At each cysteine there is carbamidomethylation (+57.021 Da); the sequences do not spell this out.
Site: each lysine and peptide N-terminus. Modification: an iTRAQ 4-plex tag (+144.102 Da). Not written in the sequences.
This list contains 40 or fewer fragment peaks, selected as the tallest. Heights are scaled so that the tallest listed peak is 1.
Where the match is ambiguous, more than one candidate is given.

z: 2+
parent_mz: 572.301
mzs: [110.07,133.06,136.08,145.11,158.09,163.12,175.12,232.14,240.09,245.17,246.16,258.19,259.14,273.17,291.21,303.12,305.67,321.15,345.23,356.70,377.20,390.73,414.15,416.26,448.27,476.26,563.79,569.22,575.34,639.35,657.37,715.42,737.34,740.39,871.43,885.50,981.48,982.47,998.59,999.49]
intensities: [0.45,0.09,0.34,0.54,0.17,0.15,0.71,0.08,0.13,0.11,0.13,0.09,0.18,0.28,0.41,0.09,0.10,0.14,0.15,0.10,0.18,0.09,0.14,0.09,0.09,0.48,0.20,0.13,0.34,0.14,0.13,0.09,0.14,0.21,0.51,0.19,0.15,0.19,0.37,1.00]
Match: QMTYSLTR
Assignment confidence: almost certain, 99%
Modifications: only the fixed ones
Calculated monoisotopic mass: 1142.5876 Da
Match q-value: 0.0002
Taxon: Mus musculus
Order taken from the database: Y4-T7
Assigned peaks:
136.08,Y immonium
145.11,intact tag
158.09,y1-NH3
175.12,y1
245.17,a1
259.14,y2-NH3
273.17,b1
563.79,precursor-NH3^2+
639.35,y5
737.34,b5-H2O
740.39,y6
871.43,y7

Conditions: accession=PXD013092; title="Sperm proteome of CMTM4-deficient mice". Taxonomy: Mus musculus. Recorded for this sample: material: sperm; itraq mix: Cmtm4 knockout and wild type. Digestion: trypsin. The data come from Q Exactive.